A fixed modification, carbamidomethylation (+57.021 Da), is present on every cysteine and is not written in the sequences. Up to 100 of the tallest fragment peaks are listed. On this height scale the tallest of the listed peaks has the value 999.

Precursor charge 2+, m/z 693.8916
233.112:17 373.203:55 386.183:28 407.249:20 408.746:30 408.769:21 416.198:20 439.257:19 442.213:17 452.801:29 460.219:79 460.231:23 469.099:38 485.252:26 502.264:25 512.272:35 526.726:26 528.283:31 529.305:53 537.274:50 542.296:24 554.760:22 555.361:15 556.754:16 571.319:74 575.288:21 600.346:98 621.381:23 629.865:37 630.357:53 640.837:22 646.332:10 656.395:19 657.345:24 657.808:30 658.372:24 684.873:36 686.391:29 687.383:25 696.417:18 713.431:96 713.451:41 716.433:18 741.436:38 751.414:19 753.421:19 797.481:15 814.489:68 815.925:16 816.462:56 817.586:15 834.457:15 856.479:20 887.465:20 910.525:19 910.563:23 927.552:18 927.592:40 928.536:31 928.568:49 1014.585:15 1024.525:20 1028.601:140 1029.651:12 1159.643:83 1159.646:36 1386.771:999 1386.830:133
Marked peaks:
| m/z | ion |
|---|---|
| 373.203 | y3 |
| 442.213 | b5-H2O |
| 460.219 | b5 |
| 529.305 | y4 |
| 571.319 | y10-H2O 2+ |
| 600.346 | y5 |
| 629.865 | y11 2+ |
| 658.372 | y12 2+ |
| 696.417 | y6-NH3 |
| 713.431 | y6 |
| 814.489 | y7 |
| 910.525 | y8-NH3 |
| 927.552 | y8 |
| 1014.585 | b10 |
| 1028.601 | y9 |
| 1159.646 | y10 |
| 1386.771 | prec |
Top hit: AGVMTLTLARPEK
How sure: favoured, 65%
Next best: AGVMTITLARPEK (outside chance, 30%)
Mass alone cannot separate the I and L versions.
Observed mass: 1385.769 Da

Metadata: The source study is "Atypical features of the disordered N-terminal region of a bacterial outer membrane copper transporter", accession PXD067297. Biological source: Caulobacter vibrioides NA1000. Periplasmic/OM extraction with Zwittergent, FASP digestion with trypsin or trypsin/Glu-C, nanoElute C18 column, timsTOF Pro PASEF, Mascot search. Conditions of this sample: strain: NA1000; medium: PYE. The protease here was trypsin. The measurements were made on timsTOF Pro.